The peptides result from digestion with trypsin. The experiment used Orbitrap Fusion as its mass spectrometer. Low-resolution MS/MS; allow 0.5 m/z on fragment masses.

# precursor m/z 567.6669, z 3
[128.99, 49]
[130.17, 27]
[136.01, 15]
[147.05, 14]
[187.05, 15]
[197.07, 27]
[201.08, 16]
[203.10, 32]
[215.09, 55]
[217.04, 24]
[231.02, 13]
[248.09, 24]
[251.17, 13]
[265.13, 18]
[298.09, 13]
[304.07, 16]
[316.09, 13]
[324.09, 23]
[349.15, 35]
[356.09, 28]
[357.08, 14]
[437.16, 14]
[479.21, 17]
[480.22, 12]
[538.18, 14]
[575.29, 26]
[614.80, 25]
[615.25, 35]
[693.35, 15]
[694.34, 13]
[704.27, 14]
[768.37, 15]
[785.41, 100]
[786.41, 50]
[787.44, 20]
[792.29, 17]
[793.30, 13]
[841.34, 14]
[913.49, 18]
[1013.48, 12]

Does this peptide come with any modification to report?
Modifications to report: none.

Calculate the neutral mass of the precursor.
Neutral mass: 1699.979 Da; formula: (m/z − 1.00728) × 3.

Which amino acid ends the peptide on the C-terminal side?
K, that is, lysine.

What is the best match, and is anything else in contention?
ELMVSEVKPIIITTK
Conf.: 0.99

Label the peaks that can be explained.
128.99 [y1-H2O]; 147.05 [y1]; 215.09 [a2]; 231.02 [y2-NH3]; 248.09 [y2]; 349.15 [y3]; 356.09 [b3-H2O]; 575.29 [y5]; 615.25 [y11^2+]; 768.37 [y7-NH3]; 785.41 [y7]; 913.49 [y8]; 1013.48 [b9]

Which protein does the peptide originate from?
Haloacid dehalogenase-like hydrolase (Tery_2614, Q111L5), residues 139 to 153.

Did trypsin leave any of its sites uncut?
No.

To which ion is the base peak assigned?
The peak at m/z 785.41 is the ion y7, which here means the last 7 residues (PIIITTK), charge 1+.

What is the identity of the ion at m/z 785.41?
That's y7 at m/z 785.41, in other words the last 7 residues (PIIITTK), charge 1+.